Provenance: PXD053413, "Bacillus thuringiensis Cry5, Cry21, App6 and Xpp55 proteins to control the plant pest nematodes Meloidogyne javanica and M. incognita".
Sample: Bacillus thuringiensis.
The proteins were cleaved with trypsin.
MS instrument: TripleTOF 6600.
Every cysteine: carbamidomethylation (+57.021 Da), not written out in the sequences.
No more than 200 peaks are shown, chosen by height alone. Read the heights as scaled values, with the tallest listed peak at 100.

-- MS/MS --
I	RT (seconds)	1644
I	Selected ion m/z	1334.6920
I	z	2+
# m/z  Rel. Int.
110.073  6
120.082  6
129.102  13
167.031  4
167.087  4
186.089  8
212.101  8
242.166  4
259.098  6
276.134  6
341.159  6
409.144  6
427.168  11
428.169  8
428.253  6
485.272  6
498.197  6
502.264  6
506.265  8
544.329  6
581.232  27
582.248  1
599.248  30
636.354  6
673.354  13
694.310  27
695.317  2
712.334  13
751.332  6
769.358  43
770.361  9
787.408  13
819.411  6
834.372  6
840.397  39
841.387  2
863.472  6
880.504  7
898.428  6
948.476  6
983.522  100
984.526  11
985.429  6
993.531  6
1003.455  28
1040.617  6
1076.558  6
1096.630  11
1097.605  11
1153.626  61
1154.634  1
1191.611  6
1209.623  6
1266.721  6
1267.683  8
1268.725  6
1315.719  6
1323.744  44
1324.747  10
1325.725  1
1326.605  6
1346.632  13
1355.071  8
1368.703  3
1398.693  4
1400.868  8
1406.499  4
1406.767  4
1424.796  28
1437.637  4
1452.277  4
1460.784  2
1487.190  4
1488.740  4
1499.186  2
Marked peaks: y(4) at 544.329; y(5) at 673.354; y(6) at 787.408; y(8) at 983.522; y(9) at 1096.630; y(10) at 1153.626; y(11) at 1266.721; y(12) at 1323.744; y(13) at 1424.796; b(3) at 427.168; b(4) at 498.197; b(5) at 599.248; b(6) at 712.334; b(7) at 769.358; b(8) at 840.397; b(9) at 1003.455; y(13)-H2O at 1406.767; b(3)-H2O at 409.144; b(5)-H2O at 581.232; b(6)-H2O at 694.310; b(7)-H2O at 751.332; b(9)-H2O at 985.429; int(YIQT) at 506.265; b(6)-H2O 13C at 695.317; b(7) 13C at 770.361; y(8) 13C at 984.526; y(10) 13C at 1154.634; y(12) 13C at 1324.747
Rank 1: [Gln->pyro-Glu]-QEWATIGAYIQTGLGLPVNEQQLR (99%)
PTMs: cyclisation to pyroglutamate on the N-terminus | Chemical formula: C120H186N32O37 | Monoisotopic mass: 2667.3657 Da | Error: +1.4 ppm | Cleavages seen: 16 of 23 | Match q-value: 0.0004 | Neutral mass: 2667.369 Da | Order not shown by the fragments: Q1-W3, I10-Q11, P17-V18, Q21-R24